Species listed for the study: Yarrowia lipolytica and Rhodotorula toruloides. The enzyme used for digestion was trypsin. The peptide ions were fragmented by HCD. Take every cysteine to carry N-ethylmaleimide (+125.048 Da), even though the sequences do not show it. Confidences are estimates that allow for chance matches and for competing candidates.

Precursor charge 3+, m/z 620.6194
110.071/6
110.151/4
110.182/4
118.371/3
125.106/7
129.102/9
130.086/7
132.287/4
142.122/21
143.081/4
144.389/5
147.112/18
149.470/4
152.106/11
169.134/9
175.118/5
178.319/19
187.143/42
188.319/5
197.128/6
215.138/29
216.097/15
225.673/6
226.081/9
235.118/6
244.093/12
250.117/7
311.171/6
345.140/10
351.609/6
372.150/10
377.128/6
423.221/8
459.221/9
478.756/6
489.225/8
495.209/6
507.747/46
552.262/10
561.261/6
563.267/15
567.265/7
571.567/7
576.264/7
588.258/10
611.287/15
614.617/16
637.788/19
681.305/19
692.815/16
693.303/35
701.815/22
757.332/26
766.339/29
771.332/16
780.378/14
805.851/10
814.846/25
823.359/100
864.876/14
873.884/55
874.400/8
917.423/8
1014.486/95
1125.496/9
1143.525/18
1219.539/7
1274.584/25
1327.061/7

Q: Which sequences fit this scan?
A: LTNEQMEPHVEEFEK
P(correct): 0.99

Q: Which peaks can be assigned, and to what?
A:
110.071,H immonium
129.102,y_1-H2O
130.086,y_1-NH3
147.112,y_1
187.143,a_2
197.128,b_2-H2O
215.138,b_2
216.097,internal TN
226.081,internal NE-H2O
235.118,internal PH
244.093,internal NE
311.171,b_3-H2O
345.140,internal TNE
372.150,internal NEQ
423.221,y_3
459.221,y_7++
507.747,y_8++
552.262,y_4
563.267,y_9-H2O++
614.617,precursor-H2O+++
637.788,y_10++
681.305,y_5
692.815,y_11-H2O++
693.303,y_11-NH3++
701.815,y_11++
757.332,y_12-H2O++
766.339,y_12++
780.378,y_6
814.846,y_13-NH3++
823.359,y_13++
864.876,y_14-H2O++
873.884,y_14++
917.423,y_7
1014.486,y_8
1143.525,y_9
1274.584,y_10